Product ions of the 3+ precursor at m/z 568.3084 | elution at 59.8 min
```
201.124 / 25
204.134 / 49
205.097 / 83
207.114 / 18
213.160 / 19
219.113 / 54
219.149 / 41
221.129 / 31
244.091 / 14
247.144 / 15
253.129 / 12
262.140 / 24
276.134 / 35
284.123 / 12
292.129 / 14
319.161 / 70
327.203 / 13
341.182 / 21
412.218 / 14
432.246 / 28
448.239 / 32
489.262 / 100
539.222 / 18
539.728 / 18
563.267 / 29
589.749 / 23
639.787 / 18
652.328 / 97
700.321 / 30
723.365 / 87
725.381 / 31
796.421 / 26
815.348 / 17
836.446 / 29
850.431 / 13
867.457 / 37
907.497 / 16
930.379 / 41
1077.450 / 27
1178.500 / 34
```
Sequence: VINEPTAAALAYGLD[Carbamidomethyl]K, probability 50% or VINEPTAAALAYGLDK[Carbamidomethyl], probability 25%
Peak identities under the best match: b(2) 213.160; internal NE 244.091; internal AYG 292.129; y(2) 319.161; b(3) 327.203; internal PTAA 341.182; internal PTAAA 412.218; y(3) 432.246; y(4) 489.262; y(5) 652.328; y(6) 723.365; b(7) 725.381; b(8) 796.421; y(7) 836.446; b(9)-NH3 850.431; b(9) 867.457; y(8) 907.497

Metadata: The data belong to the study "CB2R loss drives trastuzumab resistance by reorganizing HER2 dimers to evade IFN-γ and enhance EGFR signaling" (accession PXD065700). The sample comes from Homo sapiens. Cell lysis in GST buffer, co-immunoprecipitation (G-Sepharose or anti-HA beads), SDS-PAGE, in-gel trypsin digestion; nano Easy-nLC 1000 C18, 102-min gradient, Q Exactive DDA top 15; Mascot/Proteome Discoverer search. Protease: trypsin. The spectra come from Q Exactive, and fragmentation was by HCD.